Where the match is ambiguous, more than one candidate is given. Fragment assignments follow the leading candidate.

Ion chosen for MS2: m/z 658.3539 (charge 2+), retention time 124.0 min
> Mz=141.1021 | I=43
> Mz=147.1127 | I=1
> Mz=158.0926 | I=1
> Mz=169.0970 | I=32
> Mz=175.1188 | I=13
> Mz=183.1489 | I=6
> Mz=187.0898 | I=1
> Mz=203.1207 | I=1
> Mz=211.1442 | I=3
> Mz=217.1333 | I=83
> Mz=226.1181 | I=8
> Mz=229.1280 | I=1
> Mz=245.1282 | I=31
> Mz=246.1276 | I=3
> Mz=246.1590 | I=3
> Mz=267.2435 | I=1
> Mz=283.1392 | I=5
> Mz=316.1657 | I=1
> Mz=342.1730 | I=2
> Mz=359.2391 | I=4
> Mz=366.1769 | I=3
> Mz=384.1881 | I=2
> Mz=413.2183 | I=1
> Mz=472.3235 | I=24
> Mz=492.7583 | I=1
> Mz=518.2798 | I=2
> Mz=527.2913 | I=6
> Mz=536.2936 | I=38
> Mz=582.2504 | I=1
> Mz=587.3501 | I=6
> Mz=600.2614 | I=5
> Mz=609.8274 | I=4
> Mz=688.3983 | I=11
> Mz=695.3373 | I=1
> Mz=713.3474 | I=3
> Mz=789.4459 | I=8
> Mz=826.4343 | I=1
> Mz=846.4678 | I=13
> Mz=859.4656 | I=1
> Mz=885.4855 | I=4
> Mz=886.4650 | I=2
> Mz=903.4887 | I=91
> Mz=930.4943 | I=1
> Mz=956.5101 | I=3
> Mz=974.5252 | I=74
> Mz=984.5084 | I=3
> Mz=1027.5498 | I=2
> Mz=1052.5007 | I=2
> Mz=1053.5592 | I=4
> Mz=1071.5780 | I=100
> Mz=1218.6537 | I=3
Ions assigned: 175.1188 -> y1, 246.1590 -> y2, 359.2391 -> y3, 472.3235 -> y4, 587.3501 -> y5, 688.3983 -> y6, 789.4459 -> y7, 846.4678 -> y8, 903.4887 -> y9, 974.5252 -> y10, 1071.5780 -> y11, 536.2936 -> y11++, 1218.6537 -> y12, 609.8274 -> y12++, 245.1282 -> b2, 413.2183 -> b4, 158.0926 -> y1-NH3, 229.1280 -> y2-NH3, 885.4855 -> y9-H2O, 886.4650 -> y9-NH3, 956.5101 -> y10-H2O, 1053.5592 -> y11-H2O, 527.2913 -> y11-H2O++, 217.1333 -> a2, 141.1021 -> internal PA-CO, 169.0970 -> internal PA, 226.1181 -> internal PAG, 283.1392 -> internal PAGG, 316.1657 -> internal FPA, 384.1881 -> internal PAGGT
Top hit: PFPAGGTTDILAR
Match confidence: 0.99
PTMs: none | Theoretical neutral mass: 1314.6932 Da | Precursor error: +0.0 ppm | Bonds covered: 12 of 12 | From protein: Extra-cytoplasmic Solute Receptor protein (bug, Q1LIK9) | Position in protein: 41-53 | Peptide ends: one end was not made by the enzyme | Residues the ladder does not order: none

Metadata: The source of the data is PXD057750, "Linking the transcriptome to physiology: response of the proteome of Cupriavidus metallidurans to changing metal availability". The biological material was derived from Cupriavidus metallidurans CH34. Ultrasonication, ultracentrifugation into soluble and membrane fractions, SP3 digestion with trypsin/Lys-C, C18 cleanup; 180 min nanoLC gradient, Orbitrap Exploris 480 with FAIMS, label-free. Sample conditions: medium: Tris-buffered mineral salt medium with sodium gluconate. The protease here was trypsin. Which instrument and fragmentation? Orbitrap Exploris 480 and HCD.